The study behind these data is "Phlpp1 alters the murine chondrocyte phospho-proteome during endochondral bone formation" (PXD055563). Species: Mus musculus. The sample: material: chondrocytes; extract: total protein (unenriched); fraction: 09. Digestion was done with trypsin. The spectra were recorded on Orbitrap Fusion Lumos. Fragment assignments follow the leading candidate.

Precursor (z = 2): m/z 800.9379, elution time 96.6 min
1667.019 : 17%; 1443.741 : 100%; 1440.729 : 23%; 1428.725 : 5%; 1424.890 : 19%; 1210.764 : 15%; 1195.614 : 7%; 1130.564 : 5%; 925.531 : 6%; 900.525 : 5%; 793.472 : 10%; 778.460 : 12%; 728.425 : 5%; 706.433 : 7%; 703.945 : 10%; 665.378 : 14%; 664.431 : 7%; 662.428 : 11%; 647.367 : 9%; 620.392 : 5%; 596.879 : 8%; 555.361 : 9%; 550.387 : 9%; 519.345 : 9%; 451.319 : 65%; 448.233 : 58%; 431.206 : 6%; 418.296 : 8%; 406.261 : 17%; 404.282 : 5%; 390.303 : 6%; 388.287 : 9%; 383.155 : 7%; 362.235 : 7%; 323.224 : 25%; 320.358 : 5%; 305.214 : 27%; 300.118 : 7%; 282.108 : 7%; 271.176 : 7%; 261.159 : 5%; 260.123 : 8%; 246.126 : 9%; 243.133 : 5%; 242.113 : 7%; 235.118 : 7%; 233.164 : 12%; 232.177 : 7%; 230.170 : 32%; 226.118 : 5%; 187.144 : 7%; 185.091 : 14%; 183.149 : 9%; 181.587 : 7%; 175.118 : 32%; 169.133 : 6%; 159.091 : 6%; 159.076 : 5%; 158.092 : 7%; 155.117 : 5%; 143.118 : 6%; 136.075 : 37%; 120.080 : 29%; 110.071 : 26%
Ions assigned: 448.233: y3 | 175.118: y1 | 120.080: immonium F | 305.214: tag ion | 406.261: b1 | 665.378: b4 | 778.460: b5 | 647.367: b4-H2O | 260.123: internal-SAT | 242.113: internal-SAT-H2O | 158.092: y1-NH3 | 271.176: y2-NH3 | 1195.614: y10 | 925.531: b6 | 431.206: y3-NH3
Leading candidate: (tmtpro)-TSATLFIDC(cam)IR, probability 0.99
Chemical formula: C64[13C]7H118N16[15N]2O21S
Precursor error: -0.2 ppm
Share of listed intensity explained: 28%
Backbone bonds with an ion: 6 of 10
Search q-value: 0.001
Protein match: Collagen alpha-1(IX) chain (Col9a1, Q05722)
Protein positions: 190-200
Neutral mass: 1599.861 Da
Order taken from the database: S2-T4, I7-D8, C9-I10